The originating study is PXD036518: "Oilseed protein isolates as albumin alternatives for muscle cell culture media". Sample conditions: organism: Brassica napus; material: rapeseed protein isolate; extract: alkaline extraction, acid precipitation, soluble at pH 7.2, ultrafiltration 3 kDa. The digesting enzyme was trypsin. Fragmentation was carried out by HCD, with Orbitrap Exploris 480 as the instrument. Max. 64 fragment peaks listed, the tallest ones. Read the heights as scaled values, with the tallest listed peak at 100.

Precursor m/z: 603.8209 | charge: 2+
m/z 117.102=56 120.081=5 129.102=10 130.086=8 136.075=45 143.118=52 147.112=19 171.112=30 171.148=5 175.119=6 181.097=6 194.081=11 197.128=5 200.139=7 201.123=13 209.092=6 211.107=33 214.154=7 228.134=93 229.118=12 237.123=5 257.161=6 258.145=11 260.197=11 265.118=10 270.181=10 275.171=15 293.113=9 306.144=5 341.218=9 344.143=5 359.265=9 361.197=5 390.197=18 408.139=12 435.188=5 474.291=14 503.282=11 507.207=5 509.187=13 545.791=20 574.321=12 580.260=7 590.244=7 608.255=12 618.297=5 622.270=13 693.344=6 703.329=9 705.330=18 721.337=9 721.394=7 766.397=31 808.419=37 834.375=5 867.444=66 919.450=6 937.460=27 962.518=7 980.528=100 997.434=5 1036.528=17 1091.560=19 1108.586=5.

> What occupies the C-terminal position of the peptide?
K (lysine).

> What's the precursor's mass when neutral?
1205.627 Da, from (m/z − 1.00728) × 2.

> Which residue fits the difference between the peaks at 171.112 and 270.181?
The residue matching the gap of 99.069 is valine (V), residue mass 99.068.

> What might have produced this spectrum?
GIVESFAIDQK
Reliability: 99%

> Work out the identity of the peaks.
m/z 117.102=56[unknown] 120.081=5[immonium F] 129.102=10[y1-H2O] 130.086=8[y1-NH3] 136.075=45[unknown] 143.118=52[a2] 147.112=19[y1] 171.112=30[b2] 171.148=5[unknown] 175.119=6[unknown] 181.097=6[unknown] 194.081=11[unknown] 197.128=5[unknown] 200.139=7[unknown] 201.123=13[unknown] 209.092=6[unknown] 211.107=33[unknown] 214.154=7[unknown] 228.134=93[unknown] 229.118=12[unknown] 237.123=5[unknown] 257.161=6[y2-H2O] 258.145=11[y2-NH3] 260.197=11[unknown] 265.118=10[unknown] 270.181=10[b3] 275.171=15[y2] 293.113=9[unknown] 306.144=5[internal-SFA] 341.218=9[unknown] 344.143=5[unknown] 359.265=9[unknown] 361.197=5[y6²⁺] 390.197=18[y3] 408.139=12[unknown] 435.188=5[internal-ESFA] 474.291=14[unknown] 503.282=11[y4] 507.207=5[unknown] 509.187=13[unknown] 545.791=20[unknown] 574.321=12[y5] 580.260=7[unknown] 590.244=7[unknown] 608.255=12[unknown] 618.297=5[unknown] 622.270=13[unknown] 693.344=6[unknown] 703.329=9[unknown] 705.330=18[unknown] 721.337=9[unknown] 721.394=7[unknown] 766.397=31[unknown] 808.419=37[y7] 834.375=5[unknown] 867.444=66[unknown] 919.450=6[y8-H2O] 937.460=27[y8] 962.518=7[unknown] 980.528=100[unknown] 997.434=5[unknown] 1036.528=17[y9] 1091.560=19[unknown] 1108.586=5[unknown].
Probable second peptide in the scan: VQLTYEDVIK [z=2] - 228.134 -> b2 | 260.197 -> y2 | 341.218 -> b3 | 359.265 -> y3 | 474.291 -> y4 | 766.397 -> y6 | 867.444 -> y7 | 980.528 -> y8 | 1108.586 -> y9